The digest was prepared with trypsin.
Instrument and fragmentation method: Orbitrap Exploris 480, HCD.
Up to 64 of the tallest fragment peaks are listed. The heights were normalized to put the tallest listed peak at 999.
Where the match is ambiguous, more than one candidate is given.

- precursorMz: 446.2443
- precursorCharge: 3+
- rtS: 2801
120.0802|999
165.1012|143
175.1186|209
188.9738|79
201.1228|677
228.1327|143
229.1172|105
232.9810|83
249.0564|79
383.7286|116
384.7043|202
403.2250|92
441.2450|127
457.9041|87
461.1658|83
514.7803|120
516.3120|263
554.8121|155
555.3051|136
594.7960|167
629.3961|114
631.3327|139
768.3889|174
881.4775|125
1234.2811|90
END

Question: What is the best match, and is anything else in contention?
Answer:
- DLLNIHDDLIR - 99%

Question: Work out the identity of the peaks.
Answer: 175.1186: y1+, 516.3120: y4+, 631.3327: y5+, 768.3889: y6+, 384.7043: y6++, 881.4775: y7+, 441.2450: y7++, 554.8121: y9++, 229.1172: b2+, 201.1228: a2+, 228.1327: LN internal

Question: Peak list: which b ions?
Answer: b2.

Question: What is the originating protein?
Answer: Ig-like domain-containing protein (CELE_F21C10.7, Q19663), residues 78 to 88.

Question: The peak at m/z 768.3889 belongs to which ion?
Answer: The signal at m/z 768.3889 is annotated y6+: the last 6 residues (HDDLIR), charge 1+.